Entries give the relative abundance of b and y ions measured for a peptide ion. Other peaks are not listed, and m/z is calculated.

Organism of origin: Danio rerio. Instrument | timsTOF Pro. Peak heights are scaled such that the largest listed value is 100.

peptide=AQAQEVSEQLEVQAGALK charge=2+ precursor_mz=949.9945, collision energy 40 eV
627.310(100) b(6)
587.351(80) y(6)
528.241(60) b(5)
928.546(45) y(9)
200.103(41) b(2)
399.199(39) b(4)
686.420(39) y(7)
459.293(35) y(5)
815.462(35) y(8)
1056.605(34) y(10)
388.255(32) y(4)
843.384(30) b(8)
1084.527(24) b(10)
971.443(20) b(9)
1185.647(15) y(11)
1312.638(15) b(12)
1500.790(12) y(14)
331.234(11) y(3)
1272.679(11) y(12)
271.140(10) b(3)
1213.570(10) b(11)
1371.748(9) y(13)
714.342(4) b(7)
260.197(4) y(2)

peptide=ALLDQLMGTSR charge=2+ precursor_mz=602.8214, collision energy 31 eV
420.220(100) y(4)
907.430(52) y(8)
1020.514(43) y(9)
654.382(38) b(6)
551.261(28) y(5)
785.423(28) b(7)
541.298(26) b(5)
792.403(22) y(7)
298.213(18) b(3)
413.239(16) b(4)
262.151(15) y(2)
363.199(10) y(3)
664.345(8) y(6)

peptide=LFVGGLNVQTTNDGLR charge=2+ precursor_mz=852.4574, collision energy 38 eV
776.390(100) y(7)
261.160(76) b(2)
904.448(38) y(8)
800.466(33) b(8)
460.251(31) y(4)
675.342(30) y(6)
345.224(29) y(3)
1344.687(23) y(13)
701.398(20) b(7)
360.228(19) b(3)
417.250(17) b(4)
1003.517(17) y(9)
1230.644(17) y(11)
928.525(16) b(9)
474.271(16) b(5)
1244.663(9) b(12)
1117.560(9) y(10)
288.203(7) y(2)
587.355(4) b(6)
1029.573(4) b(10)
574.294(3) y(5)
1130.620(3) b(11)

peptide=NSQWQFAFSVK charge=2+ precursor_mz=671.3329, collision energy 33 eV
1140.584(100) y(9)
330.141(99) b(3)
246.181(93) y(2)
698.387(93) y(6)
644.279(84) b(5)
1012.525(56) y(8)
791.347(53) b(6)
516.220(50) b(4)
551.319(41) y(5)
333.213(34) y(3)
480.282(30) y(4)
826.446(26) y(7)

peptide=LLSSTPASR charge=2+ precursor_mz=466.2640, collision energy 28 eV
333.188(100) y(3)
705.353(100) y(7)
430.241(63) y(4)
531.289(46) y(5)
618.321(37) y(6)
818.437(35) y(8)
757.409(18) b(8)

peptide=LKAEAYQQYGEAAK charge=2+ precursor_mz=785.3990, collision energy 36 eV
313.223(100) b(3)
638.314(86) y(6)
766.373(84) y(7)
513.303(64) b(5)
1057.495(64) y(9)
475.251(62) y(5)
804.425(53) b(7)
1128.532(52) y(10)
242.186(51) b(2)
218.150(49) y(2)
894.432(49) y(8)
932.484(49) b(8)
1423.685(49) b(13)
1328.612(36) y(12)
1095.547(35) b(9)
418.230(33) y(4)
1257.575(28) y(11)
289.187(27) y(3)
1152.568(27) b(10)
442.266(24) b(4)
676.366(11) b(6)

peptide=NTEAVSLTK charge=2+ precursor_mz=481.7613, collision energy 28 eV
448.277(100) y(4)
547.345(65) y(5)
618.382(55) y(6)
747.425(53) y(7)
515.246(38) b(5)
361.245(34) y(3)
248.160(32) y(2)
715.362(30) b(7)
216.098(19) b(2)
416.178(16) b(4)
848.472(8) y(8)
345.140(8) b(3)

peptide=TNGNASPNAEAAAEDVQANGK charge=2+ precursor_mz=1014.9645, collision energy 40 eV
860.411(100) y(8)
1298.561(89) b(14)
1027.444(86) b(11)
387.162(84) b(4)
517.273(82) y(5)
389.214(75) y(4)
616.341(72) y(6)
318.177(70) y(3)
642.284(70) b(7)
458.199(63) b(5)
756.327(53) b(8)
273.119(51) b(3)
545.231(46) b(6)
931.448(39) y(9)
731.368(37) y(7)
827.364(37) b(9)
1002.485(35) y(10)
956.407(32) b(10)
1098.481(25) b(12)
1484.698(19) y(15)
1073.522(16) y(11)

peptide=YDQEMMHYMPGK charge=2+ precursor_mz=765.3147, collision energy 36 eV
732.350(100) y(6)
667.239(86) b(5)
301.187(80) y(3)
935.339(72) b(7)
432.228(71) y(4)
407.156(68) b(3)
536.199(60) b(4)
863.390(57) y(7)
994.431(55) y(8)
595.291(39) y(5)
1229.442(35) b(9)
798.280(32) b(6)
1098.402(19) b(8)
1366.559(19) y(11)
1123.473(10) y(9)
279.098(9) b(2)
1251.532(9) y(10)

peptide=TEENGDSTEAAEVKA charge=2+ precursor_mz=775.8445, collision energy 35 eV
588.335(100) y(6)
1077.506(51) y(11)
517.298(48) y(5)
717.378(44) y(7)
1020.484(41) y(10)
818.425(41) y(8)
360.140(39) b(3)
317.218(35) y(3)
905.457(35) y(9)
1034.391(34) b(10)
446.261(33) y(4)
474.183(29) b(4)
1191.549(24) y(12)
218.150(23) y(2)
231.098(22) b(2)
1320.591(18) y(13)
1234.471(16) b(12)
1105.428(15) b(11)
834.311(14) b(8)
646.231(11) b(6)
963.354(11) b(9)
733.263(8) b(7)
531.205(6) b(5)
1333.539(6) b(13)